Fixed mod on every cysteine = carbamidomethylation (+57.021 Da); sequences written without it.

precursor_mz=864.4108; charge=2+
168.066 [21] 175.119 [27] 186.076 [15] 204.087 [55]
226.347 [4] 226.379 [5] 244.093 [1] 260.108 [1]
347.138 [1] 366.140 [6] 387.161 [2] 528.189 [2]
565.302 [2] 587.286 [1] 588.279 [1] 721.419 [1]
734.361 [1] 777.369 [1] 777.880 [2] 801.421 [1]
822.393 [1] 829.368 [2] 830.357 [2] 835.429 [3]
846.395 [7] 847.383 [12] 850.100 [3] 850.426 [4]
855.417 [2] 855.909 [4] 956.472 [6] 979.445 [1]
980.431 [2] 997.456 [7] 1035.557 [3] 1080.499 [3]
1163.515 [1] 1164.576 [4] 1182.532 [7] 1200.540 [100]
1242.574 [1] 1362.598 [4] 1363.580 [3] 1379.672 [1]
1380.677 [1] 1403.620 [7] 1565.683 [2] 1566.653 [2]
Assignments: 244.09 is b3-18, 777.37 is y14^2+, 835.43 is y7, 1035.56 is y9, 1163.52 is b11, 1164.58 is y10, 1242.57 is b12-18, 1379.67 is y12, 1380.68 is y12 M+1
Call: SSSSSQESLNRPFSSK
How sure: 90%
Elemental formula: C70H114N22O29 | Monoisotopic mass: 1726.8122 Da | Error: -3.0 ppm | Bonds covered: 6 of 15 | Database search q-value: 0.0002 | Protein: CLIP-associating protein 2 (CLASP2, O75122) | Location: 323-338 | Organism: Homo sapiens | Measured neutral mass: 1726.807 Da

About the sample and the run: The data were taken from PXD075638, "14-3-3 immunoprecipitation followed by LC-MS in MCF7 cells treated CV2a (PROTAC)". The sample was sourced from Homo sapiens. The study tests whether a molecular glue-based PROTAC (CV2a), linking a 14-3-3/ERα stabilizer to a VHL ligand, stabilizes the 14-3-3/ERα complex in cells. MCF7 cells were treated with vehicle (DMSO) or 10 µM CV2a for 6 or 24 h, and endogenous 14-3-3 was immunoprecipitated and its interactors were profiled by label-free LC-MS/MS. The sample: strain: MCF7; material: cells; extract: pan-14-3-3 immunoprecipitation. Digestion was done with trypsin. Fragmentation: HCD; instrument: Orbitrap Exploris 480.